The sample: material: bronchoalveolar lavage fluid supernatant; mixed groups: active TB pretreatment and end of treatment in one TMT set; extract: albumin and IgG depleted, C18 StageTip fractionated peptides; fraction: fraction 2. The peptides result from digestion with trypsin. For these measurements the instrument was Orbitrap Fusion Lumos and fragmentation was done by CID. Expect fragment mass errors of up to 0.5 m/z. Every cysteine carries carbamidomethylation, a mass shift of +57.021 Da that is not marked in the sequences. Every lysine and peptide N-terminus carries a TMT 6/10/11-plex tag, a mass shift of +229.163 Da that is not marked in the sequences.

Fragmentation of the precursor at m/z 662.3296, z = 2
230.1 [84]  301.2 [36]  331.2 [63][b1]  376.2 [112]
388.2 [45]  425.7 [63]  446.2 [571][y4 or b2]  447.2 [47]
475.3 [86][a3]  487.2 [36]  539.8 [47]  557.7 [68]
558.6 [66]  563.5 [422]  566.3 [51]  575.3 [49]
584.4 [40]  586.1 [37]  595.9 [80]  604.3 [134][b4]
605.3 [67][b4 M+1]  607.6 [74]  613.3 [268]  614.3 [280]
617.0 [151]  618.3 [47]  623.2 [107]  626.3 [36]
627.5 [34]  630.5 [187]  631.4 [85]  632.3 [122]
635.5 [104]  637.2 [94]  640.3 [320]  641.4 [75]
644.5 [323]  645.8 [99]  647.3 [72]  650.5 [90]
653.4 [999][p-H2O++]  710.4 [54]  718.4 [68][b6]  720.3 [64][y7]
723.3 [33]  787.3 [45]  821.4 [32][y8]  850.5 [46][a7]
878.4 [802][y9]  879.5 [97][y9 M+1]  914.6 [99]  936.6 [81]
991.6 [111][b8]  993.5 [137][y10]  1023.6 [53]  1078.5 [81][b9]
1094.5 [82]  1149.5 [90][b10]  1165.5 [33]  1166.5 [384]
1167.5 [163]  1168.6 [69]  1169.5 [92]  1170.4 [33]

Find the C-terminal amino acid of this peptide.
Arginine, i.e. R.

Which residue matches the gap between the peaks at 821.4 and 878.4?
The difference is 57.0, which corresponds to glycine (G), residue mass 57.0.

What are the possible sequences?
TDGTGGCISAR
Assignment confidence: very high, 99%
Not ruled out: n/a

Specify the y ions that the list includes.
y7, y8, y9 and y10.

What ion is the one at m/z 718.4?
Peak at m/z 718.4, assigned b6: the first 6 residues (TDGTGG), charge 1+.